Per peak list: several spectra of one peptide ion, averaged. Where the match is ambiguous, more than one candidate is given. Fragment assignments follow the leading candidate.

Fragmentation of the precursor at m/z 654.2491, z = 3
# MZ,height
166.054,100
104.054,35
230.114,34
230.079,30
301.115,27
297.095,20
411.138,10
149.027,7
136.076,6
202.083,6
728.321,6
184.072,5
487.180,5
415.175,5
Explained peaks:
166.05  y1
297.10  y2
411.14  y4
230.08  b2
301.12  b3
487.18  b5
728.32  b8
202.08  a2
104.05  Imm-M
Putative peptide: NDAADLGAAGGM[Oxidation]GGMGGMGGMM[Oxidation] - 30%; NDAADLGAAGGMGGM[Oxidation]GGMGGMM[Oxidation] - 30%; NDAADLGAAGGMGGMGGM[Oxidation]GGMM[Oxidation] - 25%

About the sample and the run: Biological source: Escherichia coli. Peptides were fragmented with HCD.